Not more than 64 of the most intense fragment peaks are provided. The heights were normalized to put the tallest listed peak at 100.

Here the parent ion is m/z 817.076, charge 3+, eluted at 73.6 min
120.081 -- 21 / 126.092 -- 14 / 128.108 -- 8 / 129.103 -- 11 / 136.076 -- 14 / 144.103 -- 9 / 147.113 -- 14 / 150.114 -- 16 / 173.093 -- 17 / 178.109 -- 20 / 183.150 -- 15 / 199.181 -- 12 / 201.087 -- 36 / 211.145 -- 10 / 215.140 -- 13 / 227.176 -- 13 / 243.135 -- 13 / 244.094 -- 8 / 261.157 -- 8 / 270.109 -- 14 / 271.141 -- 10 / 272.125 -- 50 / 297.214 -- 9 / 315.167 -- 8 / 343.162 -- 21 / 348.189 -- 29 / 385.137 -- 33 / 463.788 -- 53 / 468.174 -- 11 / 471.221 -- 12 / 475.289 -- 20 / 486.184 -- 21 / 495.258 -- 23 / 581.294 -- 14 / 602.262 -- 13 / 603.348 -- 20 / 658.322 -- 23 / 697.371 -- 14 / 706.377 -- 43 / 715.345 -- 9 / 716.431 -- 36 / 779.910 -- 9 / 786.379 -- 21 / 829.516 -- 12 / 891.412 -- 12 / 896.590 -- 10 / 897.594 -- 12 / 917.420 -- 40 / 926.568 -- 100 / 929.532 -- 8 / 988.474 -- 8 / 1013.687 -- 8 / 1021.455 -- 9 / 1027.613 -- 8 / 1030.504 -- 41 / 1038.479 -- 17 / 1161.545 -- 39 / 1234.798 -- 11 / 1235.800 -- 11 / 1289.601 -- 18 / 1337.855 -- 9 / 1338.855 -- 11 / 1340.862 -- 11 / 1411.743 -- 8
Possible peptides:
* ELLNEYEFPGDDTPIIQGSALK [0.90]
Modified residues: none | Molecular formula: C110H169N25O38 | Theoretical neutral mass: 2448.2060 Da | Explained intensity: 44% | Bond coverage: 10 of 21 | Precursor neutral mass: 2448.206 Da
Marked peaks: 147.113 = y1, 475.289 = y5, 603.348 = y6, 716.431 = y7, 829.516 = y8, 926.568 = y9, 463.788 = y9²⁺, 1027.613 = y10, 1411.743 = y14, 706.377 = y14²⁺, 779.910 = y15²⁺, 243.135 = b2, 891.412 = b7, 1038.479 = b8, 129.103 = y1-H2O, 697.371 = y14-H2O²⁺, 581.294 = b5-H2O, 1021.455 = b8-NH3, 215.140 = a2, 270.109 = int PGD, 385.137 = int PGDD, 486.184 = int PGDDT, 120.081 = F immonium, 136.076 = Y immonium

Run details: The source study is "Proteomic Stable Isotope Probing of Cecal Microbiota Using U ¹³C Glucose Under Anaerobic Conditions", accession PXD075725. Experimental condition: organism: mouse cecal microbiota; treatment: 100% U-13C glucose labelling; medium: deoxygenated M9 medium with 0.3 g/L sodium thioglycolate; setting: anaerobic incubation. Digestion protease: trypsin. Run on Orbitrap Fusion Lumos, fragmented with HCD.